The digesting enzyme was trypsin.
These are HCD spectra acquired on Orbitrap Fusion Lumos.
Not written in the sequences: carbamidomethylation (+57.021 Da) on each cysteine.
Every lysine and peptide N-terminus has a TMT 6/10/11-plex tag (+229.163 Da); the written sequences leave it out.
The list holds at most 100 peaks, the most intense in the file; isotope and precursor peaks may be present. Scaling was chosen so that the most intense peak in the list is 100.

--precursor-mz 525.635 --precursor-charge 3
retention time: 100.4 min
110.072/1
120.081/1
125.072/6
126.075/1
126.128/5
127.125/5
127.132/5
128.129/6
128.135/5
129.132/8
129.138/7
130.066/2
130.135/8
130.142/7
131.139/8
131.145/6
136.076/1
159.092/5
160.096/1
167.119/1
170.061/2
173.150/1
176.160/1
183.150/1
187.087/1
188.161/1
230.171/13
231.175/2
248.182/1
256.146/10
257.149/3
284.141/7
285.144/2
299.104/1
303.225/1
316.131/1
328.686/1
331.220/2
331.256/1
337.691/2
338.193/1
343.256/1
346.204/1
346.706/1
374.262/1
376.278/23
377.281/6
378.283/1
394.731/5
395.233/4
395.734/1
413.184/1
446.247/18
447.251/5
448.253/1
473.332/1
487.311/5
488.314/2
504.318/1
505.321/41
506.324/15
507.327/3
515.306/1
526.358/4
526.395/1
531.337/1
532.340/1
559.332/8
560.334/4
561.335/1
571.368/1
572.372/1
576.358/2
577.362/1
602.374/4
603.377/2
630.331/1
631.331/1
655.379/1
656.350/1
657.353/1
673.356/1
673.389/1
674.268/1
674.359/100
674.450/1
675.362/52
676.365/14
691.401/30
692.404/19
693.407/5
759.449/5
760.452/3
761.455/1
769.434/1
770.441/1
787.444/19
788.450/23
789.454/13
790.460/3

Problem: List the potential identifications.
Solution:
1) TDLDLPWEK: 0.99

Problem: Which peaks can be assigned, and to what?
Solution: 376.278 y(1) | 505.321 y(2) | 691.401 y(3) | 346.204 y(3)^2 | 788.450 y(4) | 394.731 y(4)^2 | 331.220 b(1) | 446.247 b(2) | 559.332 b(3) | 674.359 b(4) | 787.444 b(5) | 487.311 y(2)-H2O | 673.389 y(3)-H2O | 337.691 y(3)-NH3^2 | 770.441 y(4)-H2O | 656.350 b(4)-H2O | 769.434 b(5)-H2O | 303.225 a(1) | 531.337 a(3) | 759.449 a(5) | 256.146 internal PW-CO | 284.141 internal PW | 316.131 internal WE | 413.184 internal PWE | 159.092 immonium W | 230.171 tag ion | 126.128 tag reporter | 127.125 tag reporter | 127.132 tag reporter | 128.129 tag reporter | 128.135 tag reporter | 129.132 tag reporter | 129.138 tag reporter | 130.135 tag reporter | 130.142 tag reporter | 131.139 tag reporter | 131.145 tag reporter | 160.096 immonium W isotope | 231.175 tag ion isotope | 257.149 internal PW-CO isotope | 285.144 internal PW isotope | 338.193 y(3)-NH3^2 isotope | 346.706 y(3)^2 isotope | 377.281 y(1) isotope | 378.283 y(1) 2nd isotope | 395.233 y(4)^2 isotope | 395.734 y(4)^2 2nd isotope | 447.251 b(2) isotope | 448.253 b(2) 2nd isotope | 488.314 y(2)-H2O isotope | 506.324 y(2) isotope | 507.327 y(2) 2nd isotope | 532.340 a(3) isotope | 560.334 b(3) isotope | 561.335 b(3) 2nd isotope | 657.353 b(4)-H2O isotope | 675.362 b(4) isotope | 676.365 b(4) 2nd isotope | 692.404 y(3) isotope | 693.407 y(3) 2nd isotope | 760.452 a(5) isotope | 761.455 a(5) 2nd isotope | 789.454 y(4) isotope | 790.460 y(4) 2nd isotope